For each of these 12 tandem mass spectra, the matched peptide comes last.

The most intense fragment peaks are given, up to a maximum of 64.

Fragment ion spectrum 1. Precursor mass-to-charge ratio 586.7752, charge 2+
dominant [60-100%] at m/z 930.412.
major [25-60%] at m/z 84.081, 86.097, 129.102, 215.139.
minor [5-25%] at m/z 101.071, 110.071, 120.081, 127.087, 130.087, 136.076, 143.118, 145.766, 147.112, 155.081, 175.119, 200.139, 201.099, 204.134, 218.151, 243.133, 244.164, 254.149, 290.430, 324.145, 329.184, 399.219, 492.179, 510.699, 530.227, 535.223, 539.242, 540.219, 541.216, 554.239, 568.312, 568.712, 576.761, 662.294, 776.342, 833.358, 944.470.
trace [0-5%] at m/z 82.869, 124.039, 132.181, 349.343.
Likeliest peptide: EIPGNGIDDDK, probability 99%
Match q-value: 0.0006
Assignments:
147.112,y1
662.294,y6
776.342,y7
833.358,y8
930.412,y9
243.133,b2
129.102,y1-H2O
130.087,y1-NH3
215.139,a2
84.081,K-NH3 immonium
86.097,L/I immonium

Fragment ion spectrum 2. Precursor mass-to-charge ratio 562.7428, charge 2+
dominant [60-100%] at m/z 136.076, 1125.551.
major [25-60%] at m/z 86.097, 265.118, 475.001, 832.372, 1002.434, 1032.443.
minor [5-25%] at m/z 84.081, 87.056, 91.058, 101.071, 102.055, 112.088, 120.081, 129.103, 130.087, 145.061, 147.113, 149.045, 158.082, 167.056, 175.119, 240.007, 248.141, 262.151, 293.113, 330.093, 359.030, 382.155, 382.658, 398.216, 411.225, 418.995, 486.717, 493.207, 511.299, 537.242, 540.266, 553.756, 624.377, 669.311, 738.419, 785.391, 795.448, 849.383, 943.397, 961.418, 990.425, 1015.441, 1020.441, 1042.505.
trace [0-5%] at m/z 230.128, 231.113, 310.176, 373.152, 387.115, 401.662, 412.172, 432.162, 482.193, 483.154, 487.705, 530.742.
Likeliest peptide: YEYEETYK, probability 99%
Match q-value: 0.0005
Assignments:
147.113,y1
310.176,y2
411.225,y3
540.266,y4
669.311,y5
832.372,y6
961.418,y7
293.113,b2
129.103,y1-H2O
130.087,y1-NH3
943.397,y7-H2O
265.118,a2
84.081,K-NH3 immonium
102.055,E immonium
136.076,Y immonium

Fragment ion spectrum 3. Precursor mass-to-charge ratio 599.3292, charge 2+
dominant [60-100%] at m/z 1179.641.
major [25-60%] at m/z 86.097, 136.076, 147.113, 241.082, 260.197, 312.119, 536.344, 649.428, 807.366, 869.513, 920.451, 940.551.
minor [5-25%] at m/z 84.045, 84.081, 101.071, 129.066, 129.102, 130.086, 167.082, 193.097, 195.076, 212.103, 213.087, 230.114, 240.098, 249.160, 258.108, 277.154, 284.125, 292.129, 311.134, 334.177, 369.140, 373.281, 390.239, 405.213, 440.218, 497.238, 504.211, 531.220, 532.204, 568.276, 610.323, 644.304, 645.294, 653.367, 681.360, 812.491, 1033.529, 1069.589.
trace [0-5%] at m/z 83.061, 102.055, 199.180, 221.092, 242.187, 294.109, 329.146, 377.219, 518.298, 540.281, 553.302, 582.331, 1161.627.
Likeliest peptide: QEAGYLYLIK, probability 99%
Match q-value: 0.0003
Protein match: Conserved repeat domain protein (Fjoh_3952, A5FCV7)
Assignments:
147.113,y1
260.197,y2
373.281,y3
536.344,y4
649.428,y5
812.491,y6
869.513,y7
940.551,y8
1069.589,y9
258.108,b2
329.146,b3
129.102,y1-H2O
130.086,y1-NH3
242.187,y2-H2O
240.098,b2-H2O
241.082,b2-NH3
311.134,b3-H2O
312.119,b3-NH3
369.140,b4-NH3
531.220,b5-H2O
532.204,b5-NH3
644.304,b6-H2O
645.294,b6-NH3
807.366,b7-H2O
920.451,b8-H2O
1033.529,b9-H2O
101.071,a1
230.114,a2
129.066,internal-AG
193.097,internal-GY-CO
221.092,internal-GY
249.160,internal-YL-CO
277.154,internal-YL
292.129,internal-AGY
334.177,internal-GYL
390.239,internal-LYL
405.213,internal-AGYL
440.218,internal-YLY
497.238,internal-GYLY
553.302,internal-YLYL
84.045,E-H2O immonium
84.081,K-NH3 immonium
86.097,L/I immonium
102.055,E immonium
136.076,Y immonium

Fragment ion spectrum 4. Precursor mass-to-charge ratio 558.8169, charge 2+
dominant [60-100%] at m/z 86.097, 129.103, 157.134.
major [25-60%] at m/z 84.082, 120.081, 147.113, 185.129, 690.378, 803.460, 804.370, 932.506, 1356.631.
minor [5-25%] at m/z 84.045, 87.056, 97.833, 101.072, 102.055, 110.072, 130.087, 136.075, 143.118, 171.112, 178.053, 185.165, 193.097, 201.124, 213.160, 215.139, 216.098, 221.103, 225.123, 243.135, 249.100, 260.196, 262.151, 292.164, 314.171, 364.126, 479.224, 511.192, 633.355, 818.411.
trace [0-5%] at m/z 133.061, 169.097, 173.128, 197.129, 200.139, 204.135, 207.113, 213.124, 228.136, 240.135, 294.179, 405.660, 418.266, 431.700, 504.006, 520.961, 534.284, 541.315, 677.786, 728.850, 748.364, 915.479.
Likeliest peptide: AIELGSQSAIK, probability 99%
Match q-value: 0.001
Protein match: Tetratricopeptide repeat-containing protein (SAMN05444388_10337, A0A1M5KDX1)
Assignments:
147.113,y1
260.196,y2
418.266,y4
633.355,y6
690.378,y7
803.460,y8
932.506,y9
185.129,b2
314.171,b3
129.103,y1-H2O
130.087,y1-NH3
915.479,y9-NH3
157.134,a2
143.118,internal-LG-CO
171.112,internal-LG
215.139,internal-IE-CO
216.098,internal-SQ
225.123,internal-IE-H2O
243.135,internal-IE
84.045,E-H2O immonium
84.082,K-NH3 immonium
86.097,L/I immonium
101.072,Q immonium
102.055,E immonium

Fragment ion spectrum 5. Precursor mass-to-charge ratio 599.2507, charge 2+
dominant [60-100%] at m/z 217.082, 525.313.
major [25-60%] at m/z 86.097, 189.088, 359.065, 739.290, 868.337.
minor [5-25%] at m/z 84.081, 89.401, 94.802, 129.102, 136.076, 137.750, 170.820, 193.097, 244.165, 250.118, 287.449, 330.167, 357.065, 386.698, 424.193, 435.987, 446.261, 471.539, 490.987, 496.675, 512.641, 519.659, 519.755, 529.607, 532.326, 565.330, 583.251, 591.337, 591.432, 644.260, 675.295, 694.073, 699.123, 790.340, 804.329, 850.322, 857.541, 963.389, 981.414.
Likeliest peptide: SEIEGEM(+15.99)GDSK, probability 90%
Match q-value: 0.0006
Protein match: Protein RecA (recA, A0A1J7CBC5)
Assignments:
739.290,y7
868.337,y8
981.414,y9
217.082,b2
330.167,b3
129.102,y1-H2O
675.295,y7-CH4SO
850.322,y8-H2O
189.088,a2
84.081,K-NH3 immonium
86.097,L/I immonium

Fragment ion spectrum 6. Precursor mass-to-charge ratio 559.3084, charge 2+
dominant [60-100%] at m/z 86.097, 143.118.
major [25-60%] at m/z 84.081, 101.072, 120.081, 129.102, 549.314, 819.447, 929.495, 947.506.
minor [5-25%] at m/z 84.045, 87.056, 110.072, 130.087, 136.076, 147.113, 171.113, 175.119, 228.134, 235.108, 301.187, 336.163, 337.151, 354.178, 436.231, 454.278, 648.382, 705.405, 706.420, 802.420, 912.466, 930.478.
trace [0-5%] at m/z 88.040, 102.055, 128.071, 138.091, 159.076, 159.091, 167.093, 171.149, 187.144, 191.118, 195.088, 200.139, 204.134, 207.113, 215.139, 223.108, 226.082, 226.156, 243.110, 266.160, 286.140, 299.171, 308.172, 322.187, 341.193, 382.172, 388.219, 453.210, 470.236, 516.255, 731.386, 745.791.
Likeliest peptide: AVQNGVINFR, probability 99%
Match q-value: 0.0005
Protein match: Ig-like domain-containing protein (SAMN05444388_109157, A0A1M5S839)
Assignments:
175.119,y1
322.187,y2
436.231,y3
549.314,y4
648.382,y5
705.405,y6
819.447,y7
947.506,y8
171.113,b2
299.171,b3
470.236,b5
802.420,y7-NH3
930.478,y8-NH3
453.210,b5-NH3
143.118,a2
200.139,internal-VQ-CO
228.134,internal-VQ
243.110,internal-QN
84.045,Q-NH3 immonium
86.097,L/I immonium
87.056,N immonium
101.072,Q immonium
120.081,F immonium

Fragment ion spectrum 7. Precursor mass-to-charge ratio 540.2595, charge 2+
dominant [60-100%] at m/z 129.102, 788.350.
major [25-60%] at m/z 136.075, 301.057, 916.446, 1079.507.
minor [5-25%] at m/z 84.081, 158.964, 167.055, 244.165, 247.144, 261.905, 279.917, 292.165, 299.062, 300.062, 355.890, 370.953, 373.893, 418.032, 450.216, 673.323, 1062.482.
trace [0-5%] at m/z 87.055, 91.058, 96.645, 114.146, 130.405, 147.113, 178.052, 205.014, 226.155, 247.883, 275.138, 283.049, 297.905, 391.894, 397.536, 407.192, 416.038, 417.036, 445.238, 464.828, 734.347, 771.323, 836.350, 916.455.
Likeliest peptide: YKDNNSNPK, probability 99%
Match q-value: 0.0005
Protein match: Conserved repeat domain protein (Fjoh_3952, A5FCV7)
Assignments:
147.113,y1
244.165,y2
445.238,y4
673.323,y6
788.350,y7
916.446,y8
292.165,b2
407.192,b3
836.350,b7
129.102,y1-H2O
226.155,y2-H2O
771.323,y7-NH3
450.216,y8-NH3++
275.138,b2-NH3
1079.507,prec
84.081,K-NH3 immonium
87.055,N immonium
136.075,Y immonium

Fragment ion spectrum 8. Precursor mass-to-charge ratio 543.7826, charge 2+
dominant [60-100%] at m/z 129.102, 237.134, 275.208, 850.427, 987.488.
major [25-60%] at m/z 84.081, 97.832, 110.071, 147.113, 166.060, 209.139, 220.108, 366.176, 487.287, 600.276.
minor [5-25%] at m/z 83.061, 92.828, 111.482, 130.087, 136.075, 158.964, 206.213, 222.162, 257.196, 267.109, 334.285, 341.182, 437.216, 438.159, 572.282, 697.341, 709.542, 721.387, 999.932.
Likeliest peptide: VHEAYPDKK, probability 99%
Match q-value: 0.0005
Protein match: Glucosylceramidase (SAMN05444388_101372, A0A1M5GE51)
Assignments:
147.113,y1
275.208,y2
487.287,y4
721.387,y6
850.427,y7
987.488,y8
237.134,b2
366.176,b3
437.216,b4
600.276,b5
129.102,y1-H2O
130.087,y1-NH3
257.196,y2-H2O
209.139,a2
572.282,a5
267.109,internal-HE
341.182,internal-PDK
84.081,K-NH3 immonium
110.071,H immonium
136.075,Y immonium

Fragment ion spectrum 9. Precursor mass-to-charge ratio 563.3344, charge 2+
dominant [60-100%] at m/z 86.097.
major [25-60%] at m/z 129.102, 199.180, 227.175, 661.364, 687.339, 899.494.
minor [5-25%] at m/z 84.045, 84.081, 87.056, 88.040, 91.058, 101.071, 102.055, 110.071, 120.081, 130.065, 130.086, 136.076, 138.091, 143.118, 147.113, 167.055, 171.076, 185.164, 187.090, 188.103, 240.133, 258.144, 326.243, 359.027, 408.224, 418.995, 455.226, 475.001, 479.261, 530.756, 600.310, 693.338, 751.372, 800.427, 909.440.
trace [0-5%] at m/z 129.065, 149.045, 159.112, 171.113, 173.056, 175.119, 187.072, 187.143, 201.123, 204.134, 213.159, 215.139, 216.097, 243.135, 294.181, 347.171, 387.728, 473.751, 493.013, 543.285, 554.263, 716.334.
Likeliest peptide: IIVISGPNAGGK, probability 99%
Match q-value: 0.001
Assignments:
147.113,y1
204.134,y2
543.285,y6
600.310,y7
687.339,y8
800.427,y9
899.494,y10
227.175,b2
326.243,b3
129.102,y1-H2O
130.086,y1-NH3
199.180,a2
240.133,internal-ISG-H2O
258.144,internal-ISG
84.081,K-NH3 immonium
86.097,L/I immonium
87.056,N immonium

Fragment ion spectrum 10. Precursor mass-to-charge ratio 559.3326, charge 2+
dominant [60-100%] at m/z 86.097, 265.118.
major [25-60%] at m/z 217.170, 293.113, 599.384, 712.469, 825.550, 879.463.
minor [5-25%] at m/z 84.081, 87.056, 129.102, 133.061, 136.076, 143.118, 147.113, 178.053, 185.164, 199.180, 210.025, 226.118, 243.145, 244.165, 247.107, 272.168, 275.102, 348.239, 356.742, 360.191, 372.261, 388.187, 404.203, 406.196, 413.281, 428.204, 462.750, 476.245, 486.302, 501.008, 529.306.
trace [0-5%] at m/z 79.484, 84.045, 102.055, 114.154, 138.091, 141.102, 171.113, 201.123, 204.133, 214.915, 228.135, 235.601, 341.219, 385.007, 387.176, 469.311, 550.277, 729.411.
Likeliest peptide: EYILLNKPK, probability 99%
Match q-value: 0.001
Assignments:
147.113,y1
244.165,y2
372.261,y3
486.302,y4
599.384,y5
712.469,y6
356.742,y6++
825.550,y7
413.281,y7++
293.113,b2
406.196,b3
129.102,y1-H2O
275.102,b2-H2O
388.187,b3-H2O
102.055,a1
265.118,a2
228.135,internal-LN
243.145,internal-NK
341.219,internal-LLN
469.311,internal-LLNK
84.045,E-H2O immonium
84.081,K-NH3 immonium
86.097,L/I immonium
87.056,N immonium
136.076,Y immonium

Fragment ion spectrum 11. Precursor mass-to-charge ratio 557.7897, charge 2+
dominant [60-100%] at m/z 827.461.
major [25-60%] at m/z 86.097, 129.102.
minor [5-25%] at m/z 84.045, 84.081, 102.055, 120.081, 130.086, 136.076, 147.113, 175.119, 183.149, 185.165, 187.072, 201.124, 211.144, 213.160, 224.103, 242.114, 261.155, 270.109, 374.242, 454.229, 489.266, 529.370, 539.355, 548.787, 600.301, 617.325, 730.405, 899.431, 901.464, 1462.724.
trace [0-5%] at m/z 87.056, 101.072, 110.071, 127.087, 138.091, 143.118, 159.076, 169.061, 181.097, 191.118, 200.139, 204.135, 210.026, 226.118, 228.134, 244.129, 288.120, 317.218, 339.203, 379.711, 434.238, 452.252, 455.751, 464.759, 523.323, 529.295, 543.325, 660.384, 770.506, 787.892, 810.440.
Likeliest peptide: EGTPIQDLNK, probability 99%
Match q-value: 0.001
Protein match: Xaa-Pro aminopeptidase (SAMN05444388_103261, A0A1M5KY96)
Assignments:
147.113,y1
261.155,y2
374.242,y3
489.266,y4
617.325,y5
730.405,y6
827.461,y7
464.759,y8++
187.072,b2
288.120,b3
129.102,y1-H2O
130.086,y1-NH3
244.129,y2-NH3
600.301,y5-NH3
810.440,y7-NH3
455.751,y8-H2O++
169.061,b2-H2O
270.109,b3-H2O
102.055,a1
159.076,a2
548.787,prec-H2O++
183.149,internal-PI-CO
200.139,internal-LN-CO
211.144,internal-PI
228.134,internal-LN
339.203,internal-PIQ
454.229,internal-PIQD
84.045,E-H2O immonium
84.081,K-NH3 immonium
86.097,L/I immonium
87.056,N immonium
101.072,Q immonium

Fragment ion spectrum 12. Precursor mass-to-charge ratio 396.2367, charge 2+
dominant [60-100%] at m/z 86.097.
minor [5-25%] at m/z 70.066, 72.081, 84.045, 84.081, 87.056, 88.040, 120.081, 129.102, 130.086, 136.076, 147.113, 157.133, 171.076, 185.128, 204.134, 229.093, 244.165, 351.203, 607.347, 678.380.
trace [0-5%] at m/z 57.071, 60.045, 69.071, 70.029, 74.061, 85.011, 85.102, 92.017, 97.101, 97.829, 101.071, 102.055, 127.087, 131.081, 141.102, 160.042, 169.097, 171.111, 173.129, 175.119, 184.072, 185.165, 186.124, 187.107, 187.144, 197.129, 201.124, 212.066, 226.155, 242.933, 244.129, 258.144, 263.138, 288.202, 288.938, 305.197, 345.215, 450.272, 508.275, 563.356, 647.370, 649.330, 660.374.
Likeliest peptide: IAVYTPK, probability 99%
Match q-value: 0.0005
Assignments:
147.113,y1
244.165,y2
345.215,y3
508.275,y4
607.347,y5
678.380,y6
185.128,b2
129.102,y1-H2O
130.086,y1-NH3
226.155,y2-H2O
660.374,y6-H2O
157.133,a2
171.111,internal-AV
263.138,internal-VY
70.066,P immonium
72.081,V immonium
74.061,T immonium
84.081,K-NH3 immonium
86.097,L/I immonium
136.076,Y immonium

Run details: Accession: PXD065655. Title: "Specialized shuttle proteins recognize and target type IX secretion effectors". Biological source: Flavobacterium johnsoniae. The digest was prepared with trypsin. What were the spectra measured on? Q Exactive Plus. Peaks come from MaxQuant's processed lists, in which most multiply charged fragments are given as 1+.